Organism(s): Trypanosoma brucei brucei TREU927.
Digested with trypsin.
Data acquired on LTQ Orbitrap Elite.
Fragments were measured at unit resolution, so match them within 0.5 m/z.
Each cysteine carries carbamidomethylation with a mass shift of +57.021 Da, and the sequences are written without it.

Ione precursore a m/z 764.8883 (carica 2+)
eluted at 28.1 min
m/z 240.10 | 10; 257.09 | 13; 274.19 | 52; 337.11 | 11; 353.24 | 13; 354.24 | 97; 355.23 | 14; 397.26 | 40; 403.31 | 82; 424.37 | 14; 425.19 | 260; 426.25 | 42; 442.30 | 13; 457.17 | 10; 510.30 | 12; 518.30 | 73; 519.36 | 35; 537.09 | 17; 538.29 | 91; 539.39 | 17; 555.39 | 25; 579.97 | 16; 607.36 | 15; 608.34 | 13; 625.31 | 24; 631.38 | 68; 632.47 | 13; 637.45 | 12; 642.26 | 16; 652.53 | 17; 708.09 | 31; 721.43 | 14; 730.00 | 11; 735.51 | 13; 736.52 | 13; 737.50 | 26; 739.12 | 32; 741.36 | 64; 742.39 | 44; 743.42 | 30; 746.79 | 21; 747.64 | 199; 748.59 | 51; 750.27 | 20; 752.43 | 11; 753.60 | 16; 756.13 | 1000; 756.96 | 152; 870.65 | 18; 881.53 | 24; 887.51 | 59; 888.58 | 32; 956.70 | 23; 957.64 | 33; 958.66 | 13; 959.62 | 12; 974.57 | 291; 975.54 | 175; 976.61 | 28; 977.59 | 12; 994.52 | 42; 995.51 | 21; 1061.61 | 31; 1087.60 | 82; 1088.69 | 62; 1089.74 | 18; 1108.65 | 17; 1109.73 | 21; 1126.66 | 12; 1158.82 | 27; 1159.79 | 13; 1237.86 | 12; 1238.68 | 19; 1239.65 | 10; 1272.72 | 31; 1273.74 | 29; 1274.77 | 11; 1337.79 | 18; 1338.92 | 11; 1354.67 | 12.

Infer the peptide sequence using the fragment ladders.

Neutral precursor mass: 1527.762 Da, from m/z 764.8883 at charge 2+.

y series read C-terminus first; origin at water plus a proton (19.018):
y2 274.19: +255.17 = a gap consistent with R + V
y3 403.31: +129.12 = E
y4 518.30: +114.99 = D
y5 631.38: +113.08 = L/I
y7 887.51: +256.13 = tentatively K/Q + K/Q
y8 974.57: +87.06 = S
y9 1087.60: +113.03 = L/I
y11 1272.72: +185.12 = a gap consistent with A + N, or G + K/Q
Last y ion to MH+: 256.05 = tentatively K/Q + K/Q

Putting the steps together: <256.05><185.12>LS<256.13>LDE<255.17>. This is not a full sequence. Read L as L or I.

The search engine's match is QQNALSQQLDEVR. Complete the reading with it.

256.05 = QQ (calculated 256.117)
185.12 = NA (calculated 185.080)
256.13 = QQ (calculated 256.117)
255.17 = VR (calculated 255.170)
Peptide mass: 1527.764 Da (calculated).

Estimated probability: 0.99
Ion assignments: y2 (274.19), b3-NH3 (354.24), b3-NH3 13C (355.23), y3 (403.31), b4-NH3 (425.19), b4-NH3 13C (426.25), y4 (518.30), b5-NH3 (538.29), b5-NH3 13C (539.39), b5 (555.39), b6-NH3 (625.31), y5 (631.38), y5 13C (632.47), y6-H2O (741.36), parent-H2O 2+ (756.13), b8-NH3 (881.53), y7 (887.51), y7 13C (888.58), y8-NH3 (957.64), y8-NH3 13C (958.66), y8 (974.57), y8 13C (975.54), b9-NH3 (994.52), b9-NH3 13C (995.51), y9 (1087.60), y9 13C (1088.69), y11 (1272.72), y11 13C (1273.74)